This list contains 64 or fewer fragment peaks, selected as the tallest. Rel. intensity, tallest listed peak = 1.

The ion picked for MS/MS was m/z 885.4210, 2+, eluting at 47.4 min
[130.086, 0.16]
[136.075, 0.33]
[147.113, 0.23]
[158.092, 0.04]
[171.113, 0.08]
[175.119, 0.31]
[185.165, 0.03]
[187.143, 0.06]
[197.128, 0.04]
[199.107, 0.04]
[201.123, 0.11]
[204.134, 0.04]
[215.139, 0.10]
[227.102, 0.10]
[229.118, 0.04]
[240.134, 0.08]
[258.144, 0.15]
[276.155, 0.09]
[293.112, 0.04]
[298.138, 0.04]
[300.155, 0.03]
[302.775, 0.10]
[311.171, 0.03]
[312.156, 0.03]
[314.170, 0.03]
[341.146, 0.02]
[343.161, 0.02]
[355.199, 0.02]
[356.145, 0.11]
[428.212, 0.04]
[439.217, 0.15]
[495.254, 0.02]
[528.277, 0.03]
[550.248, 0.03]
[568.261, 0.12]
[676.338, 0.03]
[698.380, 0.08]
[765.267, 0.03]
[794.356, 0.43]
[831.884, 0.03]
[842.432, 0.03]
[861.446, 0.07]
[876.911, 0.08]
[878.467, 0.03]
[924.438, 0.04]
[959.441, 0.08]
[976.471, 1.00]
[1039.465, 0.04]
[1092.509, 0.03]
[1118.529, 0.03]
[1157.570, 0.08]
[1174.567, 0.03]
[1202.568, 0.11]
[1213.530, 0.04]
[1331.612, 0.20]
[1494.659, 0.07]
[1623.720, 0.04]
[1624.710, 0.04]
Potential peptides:
1. RIEEGIYDPEEYEK (confidence 99%)
Mods: none
Molecular formula: C78H116N18O29
Precursor error: +6.7 ppm
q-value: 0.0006
Observed mass: 1768.827 Da
Peaks accounted for: b8 at 976.471, y6 at 794.356, imm(Y) at 136.075, y1 at 147.113, b11 at 1331.612, y1-NH3 at 130.086, y2-H2O at 258.144, y3 at 439.217, y4 at 568.261, internal-PEE at 356.145, b10 at 1202.568, internal-PE at 227.102, y2 at 276.155, b6 at 698.380, b8-NH3 at 959.441, internal-GI at 171.113, b7 at 861.446, b13 13C at 1624.710, internal-PE-CO at 199.107, internal-EY at 293.112, b13 at 1623.720, b4 at 528.277, internal-EGI at 300.155, y4-H2O at 550.248, a10 at 1174.567

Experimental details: Ancient dental calculus from individuals at archaeological sites in the Eastern Eurasian steppe was analysed by shotgun proteomics to detect dietary milk proteins. The aim was to date the onset of ruminant and horse dairying across about 5000 years. Experimental condition: organism: Homo sapiens (ancient); material: dental calculus; extract: demineralized, SP3 protein extraction. The peptides come from proteins digested with trypsin. MS used: Q Exactive.